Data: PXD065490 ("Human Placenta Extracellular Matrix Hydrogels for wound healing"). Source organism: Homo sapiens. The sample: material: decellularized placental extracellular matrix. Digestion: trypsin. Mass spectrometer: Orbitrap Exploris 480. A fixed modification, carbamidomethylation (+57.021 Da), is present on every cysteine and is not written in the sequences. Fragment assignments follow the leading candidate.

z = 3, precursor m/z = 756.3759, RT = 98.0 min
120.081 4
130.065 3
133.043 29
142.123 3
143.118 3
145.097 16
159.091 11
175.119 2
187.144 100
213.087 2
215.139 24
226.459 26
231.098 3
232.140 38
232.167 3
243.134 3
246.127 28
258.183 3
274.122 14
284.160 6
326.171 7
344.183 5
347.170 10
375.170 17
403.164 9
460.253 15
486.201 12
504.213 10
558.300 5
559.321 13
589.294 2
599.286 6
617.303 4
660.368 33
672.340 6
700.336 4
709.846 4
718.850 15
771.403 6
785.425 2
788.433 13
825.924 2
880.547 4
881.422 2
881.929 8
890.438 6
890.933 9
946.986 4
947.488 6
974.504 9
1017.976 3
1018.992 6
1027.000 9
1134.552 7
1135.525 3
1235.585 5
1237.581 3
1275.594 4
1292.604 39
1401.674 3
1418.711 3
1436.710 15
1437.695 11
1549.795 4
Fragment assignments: none
Best hit: no peptide assigned
Precursor neutral mass: 2266.106 Da